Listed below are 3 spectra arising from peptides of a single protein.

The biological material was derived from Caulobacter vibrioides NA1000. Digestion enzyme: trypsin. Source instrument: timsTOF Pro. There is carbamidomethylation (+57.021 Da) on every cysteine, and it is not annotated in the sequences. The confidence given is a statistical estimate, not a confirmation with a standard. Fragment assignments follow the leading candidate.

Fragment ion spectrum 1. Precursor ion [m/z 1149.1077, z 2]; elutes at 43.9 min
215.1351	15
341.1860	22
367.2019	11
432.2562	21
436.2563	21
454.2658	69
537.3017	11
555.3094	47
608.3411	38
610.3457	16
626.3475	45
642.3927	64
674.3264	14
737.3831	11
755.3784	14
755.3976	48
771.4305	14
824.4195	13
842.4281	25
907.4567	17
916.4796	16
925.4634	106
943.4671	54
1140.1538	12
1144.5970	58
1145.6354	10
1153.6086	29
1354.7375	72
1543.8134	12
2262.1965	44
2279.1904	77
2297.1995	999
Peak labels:
432.2562,y(4)
642.3927,y(6)
771.4305,y(7)
1144.5970,y(10)
1354.7375,y(12)
341.1860,b(4)
454.2658,b(5)
555.3094,b(6)
626.3475,b(7)
755.3976,b(8)
842.4281,b(9)
943.4671,b(10)
1153.6086,b(12)
436.2563,b(5)-H2O
537.3017,b(6)-H2O
608.3411,b(7)-H2O
737.3831,b(8)-H2O
824.4195,b(9)-H2O
925.4634,b(10)-H2O
2297.1995,prec
Rank 1: TPAALTAESTPLPEFEPLTGVR
Conf.: 99%
Lower-ranked matches: none in contention

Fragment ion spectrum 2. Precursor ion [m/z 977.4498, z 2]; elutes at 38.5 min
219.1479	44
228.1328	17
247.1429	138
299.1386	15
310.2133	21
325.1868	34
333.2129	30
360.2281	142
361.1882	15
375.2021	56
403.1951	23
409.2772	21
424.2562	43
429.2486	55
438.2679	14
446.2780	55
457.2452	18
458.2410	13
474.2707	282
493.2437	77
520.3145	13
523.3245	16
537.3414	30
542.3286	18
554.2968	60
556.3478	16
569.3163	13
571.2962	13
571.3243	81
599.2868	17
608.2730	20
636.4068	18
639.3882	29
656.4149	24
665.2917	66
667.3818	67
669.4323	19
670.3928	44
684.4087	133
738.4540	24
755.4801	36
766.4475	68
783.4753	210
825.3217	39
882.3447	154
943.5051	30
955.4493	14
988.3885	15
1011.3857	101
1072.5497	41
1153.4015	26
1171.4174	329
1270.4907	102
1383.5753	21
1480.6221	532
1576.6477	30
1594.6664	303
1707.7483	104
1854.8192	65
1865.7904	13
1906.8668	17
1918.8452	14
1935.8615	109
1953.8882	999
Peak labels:
333.2129,y(3)
493.2437,y(4)
608.2730,y(5)
665.2917,y(6)
825.3217,y(7)
882.3447,y(8)
1011.3857,y(9)
1171.4174,y(10)
1270.4907,y(11)
1383.5753,y(12)
1480.6221,y(13)
1594.6664,y(14)
1707.7483,y(15)
1854.8192,y(16)
247.1429,b(2)
360.2281,b(3)
474.2707,b(4)
571.3243,b(5)
684.4087,b(6)
783.4753,b(7)
943.5051,b(8)
1072.5497,b(9)
1153.4015,y(10)-H2O
1576.6477,y(14)-H2O
457.2452,b(4)-NH3
554.2968,b(5)-NH3
667.3818,b(6)-NH3
766.4475,b(7)-NH3
219.1479,a(2)
446.2780,a(4)
656.4149,a(6)
755.4801,a(7)
1953.8882,prec
228.1328,internal-IN
310.2133,internal-PLV
325.1868,internal-INP
375.2021,internal-FIN
424.2562,internal-NPLV
438.2679,internal-INPL
599.2868,internal-PLVCE
Rank 1: VFINPLVCEGCGDCSVK
Conf.: 99%
Lower-ranked matches: none in contention

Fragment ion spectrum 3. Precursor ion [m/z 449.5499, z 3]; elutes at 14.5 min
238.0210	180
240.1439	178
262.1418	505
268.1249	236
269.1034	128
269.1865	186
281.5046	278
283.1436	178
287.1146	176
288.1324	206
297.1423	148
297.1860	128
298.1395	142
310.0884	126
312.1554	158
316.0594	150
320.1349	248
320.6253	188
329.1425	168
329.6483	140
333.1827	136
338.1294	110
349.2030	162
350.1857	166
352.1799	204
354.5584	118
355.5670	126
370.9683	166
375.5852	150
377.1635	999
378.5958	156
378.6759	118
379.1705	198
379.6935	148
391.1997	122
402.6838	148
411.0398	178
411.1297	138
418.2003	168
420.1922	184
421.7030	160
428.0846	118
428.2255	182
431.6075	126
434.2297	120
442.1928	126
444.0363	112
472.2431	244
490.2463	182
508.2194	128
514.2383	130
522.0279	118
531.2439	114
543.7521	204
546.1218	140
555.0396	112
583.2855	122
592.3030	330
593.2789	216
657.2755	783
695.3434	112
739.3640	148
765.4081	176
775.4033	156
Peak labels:
262.1418,y(2)
377.1635,y(3)
490.2463,y(4)
657.2755,b(5)
329.1425,b(5)(2+)
378.6759,b(6)(2+)
472.2431,y(4)-H2O
240.1439,b(2)-CH4SO
287.1146,b(2)-NH3
593.2789,b(5)-CH4SO
320.1349,b(5)-H2O(2+)
320.6253,b(5)-NH3(2+)
420.1922,b(7)-H2O(2+)
Rank 1: M(ox)RHSEVTLDDK
Conf.: 99%
Lower-ranked matches: none in contention

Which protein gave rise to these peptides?
2-oxoacid ferredoxin oxidoreductase Vor (vor, A0A0H3CCR2).

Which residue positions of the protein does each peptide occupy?
MRHSEVTLDDK (1-11), VFINPLVCEGCGDCSVK (631-647), TPAALTAESTPLPEFEPLTGVR (699-720).

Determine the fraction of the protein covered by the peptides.
They cover 4% of the protein, 50 of its 1146 residues.